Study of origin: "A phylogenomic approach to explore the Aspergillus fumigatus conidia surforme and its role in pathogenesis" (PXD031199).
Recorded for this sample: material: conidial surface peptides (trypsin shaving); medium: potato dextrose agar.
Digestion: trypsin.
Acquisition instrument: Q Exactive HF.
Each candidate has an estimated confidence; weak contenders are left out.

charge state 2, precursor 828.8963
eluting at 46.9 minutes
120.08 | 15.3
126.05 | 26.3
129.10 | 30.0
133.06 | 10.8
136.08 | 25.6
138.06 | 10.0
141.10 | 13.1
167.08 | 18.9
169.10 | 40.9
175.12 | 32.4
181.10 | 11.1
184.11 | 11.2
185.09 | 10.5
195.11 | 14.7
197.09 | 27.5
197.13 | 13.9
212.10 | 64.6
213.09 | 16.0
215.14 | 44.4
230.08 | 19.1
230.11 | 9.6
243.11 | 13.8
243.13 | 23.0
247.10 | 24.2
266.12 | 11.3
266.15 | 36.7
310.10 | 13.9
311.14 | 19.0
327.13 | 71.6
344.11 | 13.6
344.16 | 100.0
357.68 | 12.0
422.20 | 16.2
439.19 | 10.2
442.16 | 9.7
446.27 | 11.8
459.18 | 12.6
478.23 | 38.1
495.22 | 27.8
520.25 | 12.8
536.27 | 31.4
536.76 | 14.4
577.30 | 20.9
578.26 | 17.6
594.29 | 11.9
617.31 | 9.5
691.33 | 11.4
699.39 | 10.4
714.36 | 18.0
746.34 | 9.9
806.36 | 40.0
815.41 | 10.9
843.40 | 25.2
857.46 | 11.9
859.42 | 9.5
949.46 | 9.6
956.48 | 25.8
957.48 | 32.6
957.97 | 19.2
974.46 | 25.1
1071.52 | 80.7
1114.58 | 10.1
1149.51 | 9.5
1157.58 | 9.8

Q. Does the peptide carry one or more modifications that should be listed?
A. No, there is none to report.

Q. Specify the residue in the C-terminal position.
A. N = asparagine.

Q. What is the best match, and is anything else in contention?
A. ELPPAPDVHELDPNN
How sure: firm

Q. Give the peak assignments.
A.
y3 344.16
y3-NH3 327.13
a2 215.14
internal PPAPD 478.23
internal PPA 266.15
internal HELD 495.22
b9 956.48
y2 247.10
b2 243.13
internal PPAPDV 577.30
y2-NH3 230.08
y4 459.18
y1 133.06
y4-NH3 442.16
y10 1149.51

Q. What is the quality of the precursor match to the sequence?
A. The error is -0.6 ppm, given a calculated m/z of 828.8968.

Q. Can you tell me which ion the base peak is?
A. The ion y3 gives the peak at m/z 344.16; it corresponds to the last 3 residues (PNN), charge 1+.

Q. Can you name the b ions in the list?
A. b2 and b9.